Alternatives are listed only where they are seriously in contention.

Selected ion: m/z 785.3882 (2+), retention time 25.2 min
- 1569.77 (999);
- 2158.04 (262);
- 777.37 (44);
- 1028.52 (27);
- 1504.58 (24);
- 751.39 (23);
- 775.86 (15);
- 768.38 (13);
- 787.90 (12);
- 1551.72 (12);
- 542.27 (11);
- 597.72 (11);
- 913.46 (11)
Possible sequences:
1. NRGVDLQENNPASR (prob. 60%)
Precursor neutral mass: 1568.762 Da
Peak labels: b5+ at 542.27 | y9+ at 1028.52 | prec+ at 1569.77

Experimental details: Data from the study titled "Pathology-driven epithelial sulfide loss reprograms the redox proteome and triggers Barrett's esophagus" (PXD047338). Sample: Homo sapiens. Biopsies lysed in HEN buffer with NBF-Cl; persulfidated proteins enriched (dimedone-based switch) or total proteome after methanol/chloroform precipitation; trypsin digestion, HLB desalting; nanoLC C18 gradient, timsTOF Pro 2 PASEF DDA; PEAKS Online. Sample conditions: material: esophageal biopsy. Proteins were proteolysed with trypsin. Instrument of acquisition: timsTOF Pro 2.